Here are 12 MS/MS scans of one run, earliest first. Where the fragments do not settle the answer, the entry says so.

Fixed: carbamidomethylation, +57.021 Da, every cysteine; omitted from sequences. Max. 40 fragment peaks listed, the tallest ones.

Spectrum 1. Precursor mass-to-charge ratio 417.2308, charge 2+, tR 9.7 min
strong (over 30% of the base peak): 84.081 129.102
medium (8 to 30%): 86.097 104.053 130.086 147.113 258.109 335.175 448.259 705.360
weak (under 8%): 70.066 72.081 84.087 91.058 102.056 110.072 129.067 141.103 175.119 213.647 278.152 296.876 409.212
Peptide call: KGAEIGMK (95%)
Fragment assignments: 84.081: imm K-NH3; 86.097: imm L/I; 102.056: imm E; 104.053: imm M; 129.102: y1-H2O; 130.086: y1-NH3; 147.113: y1; 258.109: internal-GAE; 278.152: y2; 335.175: y3; 448.259: y4; 705.360: y7

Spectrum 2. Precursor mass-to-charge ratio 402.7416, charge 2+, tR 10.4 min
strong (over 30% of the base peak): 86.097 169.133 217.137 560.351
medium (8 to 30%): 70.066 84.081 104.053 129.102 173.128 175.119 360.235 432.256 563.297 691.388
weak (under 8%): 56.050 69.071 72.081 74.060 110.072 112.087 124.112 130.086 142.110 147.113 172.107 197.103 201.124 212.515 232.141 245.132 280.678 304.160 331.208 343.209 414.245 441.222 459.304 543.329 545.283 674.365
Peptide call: IMTVGRK (90%)
Fragment assignments: 72.081: imm V; 74.060: imm T; 84.081: imm K-NH3; 86.097: imm L/I; 104.053: imm M; 112.087: imm R-NH3; 129.102: y1-H2O; 130.086: y1-NH3; 147.113: y1; 173.128: internal-TV-CO; 201.124: internal-TV; 217.137: a2; 245.132: b2; 280.678: y5²⁺; 343.209: y3-NH3; 360.235: y3; 414.245: internal-TVGR; 459.304: y4; 543.329: y5-NH3; 560.351: y5; 674.365: y6-NH3; 691.388: y6

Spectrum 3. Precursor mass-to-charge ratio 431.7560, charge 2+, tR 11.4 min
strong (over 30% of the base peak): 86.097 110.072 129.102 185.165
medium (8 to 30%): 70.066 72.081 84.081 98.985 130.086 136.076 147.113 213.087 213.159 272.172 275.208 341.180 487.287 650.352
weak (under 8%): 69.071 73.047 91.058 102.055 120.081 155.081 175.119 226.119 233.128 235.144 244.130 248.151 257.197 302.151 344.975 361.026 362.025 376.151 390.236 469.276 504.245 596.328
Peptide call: IVYPDKK (95%)
Fragment assignments: 70.066: imm P; 72.081: imm V; 84.081: imm K-NH3; 86.097: imm L/I; 129.102: y1-H2O; 130.086: y1-NH3; 136.076: imm Y; 147.113: y1; 185.165: a2; 213.087: internal-PD; 213.159: b2; 235.144: y4-H2O²⁺; 244.130: internal-DK; 257.197: y2-H2O; 275.208: y2; 341.180: internal-PDK; 376.151: internal-YPD; 390.236: y3; 469.276: y4-H2O; 487.287: y4; 504.245: internal-YPDK; 650.352: y5

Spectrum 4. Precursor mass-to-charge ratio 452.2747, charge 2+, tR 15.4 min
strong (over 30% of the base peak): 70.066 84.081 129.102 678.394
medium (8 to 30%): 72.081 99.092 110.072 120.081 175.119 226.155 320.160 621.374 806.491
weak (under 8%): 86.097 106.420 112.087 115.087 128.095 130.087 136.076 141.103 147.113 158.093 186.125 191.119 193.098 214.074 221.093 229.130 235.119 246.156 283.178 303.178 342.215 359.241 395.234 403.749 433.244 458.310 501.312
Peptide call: KAFPTLAR (45%) or PKFKNAAK (20%)
Another sequence also explains some of the peaks.
Fragment assignments (best match): 70.066: imm P; 84.081: imm K-NH3; 86.097: imm L/I; 112.087: imm R-NH3; 120.081: imm F; 158.093: y1-NH3; 175.119: y1; 229.130: y2-NH3; 246.156: y2; 342.215: y3-NH3; 359.241: y3

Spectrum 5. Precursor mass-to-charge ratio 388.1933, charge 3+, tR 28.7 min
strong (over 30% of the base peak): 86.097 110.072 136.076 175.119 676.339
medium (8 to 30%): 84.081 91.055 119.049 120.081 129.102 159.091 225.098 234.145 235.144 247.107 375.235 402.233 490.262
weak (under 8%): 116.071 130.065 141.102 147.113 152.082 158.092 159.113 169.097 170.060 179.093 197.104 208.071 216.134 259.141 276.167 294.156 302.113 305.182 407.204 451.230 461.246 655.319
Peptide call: YVSHWDVTR (98%)
Fragment assignments: 110.072: imm H; 136.076: imm Y; 158.092: y1-NH3; 159.091: imm W; 175.119: y1; 197.104: internal-SH-CO; 225.098: internal-SH; 235.144: a2; 259.141: y2-NH3; 276.167: y2; 302.113: internal-WD; 375.235: y3; 407.204: y6²⁺; 490.262: y4; 676.339: y5

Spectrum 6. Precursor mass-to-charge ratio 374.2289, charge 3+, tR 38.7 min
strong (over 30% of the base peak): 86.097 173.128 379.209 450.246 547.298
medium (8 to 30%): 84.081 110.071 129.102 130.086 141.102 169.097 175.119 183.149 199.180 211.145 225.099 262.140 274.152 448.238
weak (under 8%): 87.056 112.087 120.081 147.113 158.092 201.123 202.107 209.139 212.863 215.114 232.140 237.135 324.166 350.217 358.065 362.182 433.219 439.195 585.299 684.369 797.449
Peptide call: unidentified

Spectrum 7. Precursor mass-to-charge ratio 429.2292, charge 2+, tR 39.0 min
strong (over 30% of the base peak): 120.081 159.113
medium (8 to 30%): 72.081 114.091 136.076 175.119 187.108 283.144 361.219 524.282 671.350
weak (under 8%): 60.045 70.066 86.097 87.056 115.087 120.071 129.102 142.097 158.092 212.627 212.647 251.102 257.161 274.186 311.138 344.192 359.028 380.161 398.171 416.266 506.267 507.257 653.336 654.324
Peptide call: SVFYSVR (95%)
Fragment assignments: 60.045: a1; 72.081: imm V; 120.081: imm F; 136.076: imm Y; 158.092: y1-NH3; 159.113: a2; 175.119: y1; 187.108: b2; 251.102: internal-YS; 257.161: y2-NH3; 274.186: y2; 283.144: internal-FY-CO; 311.138: internal-FY; 344.192: y3-NH3; 361.219: y3; 380.161: internal-FYS-H2O; 398.171: internal-FYS; 506.267: y4-H2O; 507.257: y4-NH3; 524.282: y4; 653.336: y5-H2O; 654.324: y5-NH3; 671.350: y5

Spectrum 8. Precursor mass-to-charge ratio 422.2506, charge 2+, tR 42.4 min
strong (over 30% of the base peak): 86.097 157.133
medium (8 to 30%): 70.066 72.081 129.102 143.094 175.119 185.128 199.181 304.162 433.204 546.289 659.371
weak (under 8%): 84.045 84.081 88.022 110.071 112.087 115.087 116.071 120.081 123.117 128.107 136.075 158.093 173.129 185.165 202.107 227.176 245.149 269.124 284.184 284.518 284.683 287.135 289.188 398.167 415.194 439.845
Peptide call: ALLLEER (85%)
Fragment assignments: 84.045: imm E-H2O; 86.097: imm L/I; 112.087: imm R-NH3; 157.133: a2; 158.093: y1-NH3; 175.119: y1; 185.128: b2; 199.181: internal-LL-CO; 227.176: internal-LL; 287.135: y2-NH3; 304.162: y2; 415.194: y3-H2O; 433.204: y3; 546.289: y4; 659.371: y5

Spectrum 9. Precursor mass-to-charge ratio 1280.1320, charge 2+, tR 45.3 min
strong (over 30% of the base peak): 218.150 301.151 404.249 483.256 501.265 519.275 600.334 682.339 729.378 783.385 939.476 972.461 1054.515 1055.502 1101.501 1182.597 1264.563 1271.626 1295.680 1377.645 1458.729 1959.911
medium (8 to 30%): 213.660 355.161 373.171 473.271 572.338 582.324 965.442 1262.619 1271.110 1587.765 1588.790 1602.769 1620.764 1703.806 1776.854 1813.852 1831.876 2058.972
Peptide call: unidentified

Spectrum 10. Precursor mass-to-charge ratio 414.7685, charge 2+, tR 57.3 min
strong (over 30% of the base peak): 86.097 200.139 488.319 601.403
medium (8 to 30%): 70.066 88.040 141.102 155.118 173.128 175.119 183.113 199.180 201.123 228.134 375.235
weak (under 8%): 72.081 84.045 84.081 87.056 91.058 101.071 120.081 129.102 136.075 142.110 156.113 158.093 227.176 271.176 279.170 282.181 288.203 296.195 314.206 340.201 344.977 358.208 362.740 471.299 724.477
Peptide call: NILLSIR (90%)
Fragment assignments: 86.097: imm L/I; 87.056: a1; 158.093: y1-NH3; 173.128: internal-LS-CO; 175.119: y1; 183.113: internal-LS-H2O; 199.180: internal-IL-CO; 200.139: a2; 201.123: internal-LS; 227.176: internal-IL; 228.134: b2; 271.176: y2-NH3; 288.203: y2; 296.195: internal-LLS-H2O; 314.206: internal-LLS; 358.208: y3-NH3; 375.235: y3; 488.319: y4; 601.403: y5

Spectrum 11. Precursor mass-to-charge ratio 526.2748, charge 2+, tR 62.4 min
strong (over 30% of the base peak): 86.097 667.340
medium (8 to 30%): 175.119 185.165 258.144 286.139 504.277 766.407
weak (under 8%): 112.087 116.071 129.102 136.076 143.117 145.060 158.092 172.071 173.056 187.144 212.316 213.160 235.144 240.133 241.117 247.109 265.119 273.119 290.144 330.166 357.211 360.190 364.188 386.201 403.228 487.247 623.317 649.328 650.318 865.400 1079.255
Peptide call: SAVDYLLDR (45%)
Fragment assignments: 86.097: imm L/I; 112.087: imm R-NH3; 136.076: imm Y; 158.092: y1-NH3; 175.119: y1; 240.133: b3-H2O; 258.144: b3; 273.119: y2-NH3; 286.139: internal-AVD; 290.144: y2; 386.201: y3-NH3; 403.228: y3

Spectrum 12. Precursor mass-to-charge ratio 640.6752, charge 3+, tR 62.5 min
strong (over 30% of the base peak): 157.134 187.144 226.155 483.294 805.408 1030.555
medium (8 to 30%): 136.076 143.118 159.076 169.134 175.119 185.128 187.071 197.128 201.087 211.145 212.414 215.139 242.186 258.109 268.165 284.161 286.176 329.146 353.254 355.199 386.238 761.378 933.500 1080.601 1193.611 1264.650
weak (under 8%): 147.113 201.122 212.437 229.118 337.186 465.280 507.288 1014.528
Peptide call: ALAIAGETYPKPLMTGMR (90%)
Fragment assignments: 136.076: imm Y; 157.134: a2; 159.076: internal-TG; 175.119: y1; 185.128: b2; 187.071: internal-GE; 211.145: internal-PL; 226.155: internal-PK; 258.109: internal-AGE; 805.408: y7; 933.500: y8; 1030.555: y9; 1193.611: y10

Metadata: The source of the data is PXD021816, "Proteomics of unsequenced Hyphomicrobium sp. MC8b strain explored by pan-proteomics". The origin of the sample is Hyphomicrobium sp. MC8b. Sample details: strain: MC8b; material: cells; medium: mineral minimal medium; time: exponential phase; genome: PRJEB40967. Digestion enzyme: trypsin. Instrument = Q Exactive HF.